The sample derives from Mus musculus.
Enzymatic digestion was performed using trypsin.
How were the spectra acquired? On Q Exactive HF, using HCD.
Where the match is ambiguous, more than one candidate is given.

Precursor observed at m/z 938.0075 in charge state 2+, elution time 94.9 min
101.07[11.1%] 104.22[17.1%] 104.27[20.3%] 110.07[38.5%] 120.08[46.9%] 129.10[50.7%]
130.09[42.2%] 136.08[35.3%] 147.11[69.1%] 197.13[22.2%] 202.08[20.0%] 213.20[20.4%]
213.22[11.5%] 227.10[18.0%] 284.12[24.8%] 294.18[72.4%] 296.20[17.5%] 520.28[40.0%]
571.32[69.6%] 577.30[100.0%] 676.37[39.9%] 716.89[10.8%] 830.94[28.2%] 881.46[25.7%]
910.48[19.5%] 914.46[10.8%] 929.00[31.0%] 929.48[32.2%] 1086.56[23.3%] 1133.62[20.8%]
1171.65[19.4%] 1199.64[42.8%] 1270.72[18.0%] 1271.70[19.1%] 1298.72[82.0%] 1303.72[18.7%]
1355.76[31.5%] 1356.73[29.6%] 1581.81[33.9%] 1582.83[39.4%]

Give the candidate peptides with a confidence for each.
{"LTVEEAVRMGIVGPEFK": "high"}

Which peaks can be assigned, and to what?
147.11  y1 +K
294.18  y2 +F
520.28  y4 +PE
577.30  y5 +G
676.37  y6 +V
1133.62  y10
1303.72  y12 +AV
716.89  y13++ +E
830.94  y15++ +VE
881.46  y16++ +T
1086.56  b10
1199.64  b11 +I
1298.72  b12 +V
129.10  y1-H2O
130.09  y1-NH3
197.13  b2-H2O
296.20  b3-H2O
1171.65  a11
1270.72  a12
929.00  precursor-H2O++
227.10  int(PE)
284.12  int(GPE)
120.08  immonium F

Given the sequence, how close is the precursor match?
A theoretical m/z of 938.0059 puts the error at +1.7 ppm.

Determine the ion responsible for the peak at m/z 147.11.
It is y1 at m/z 147.11: the last residue (K), charge 1+.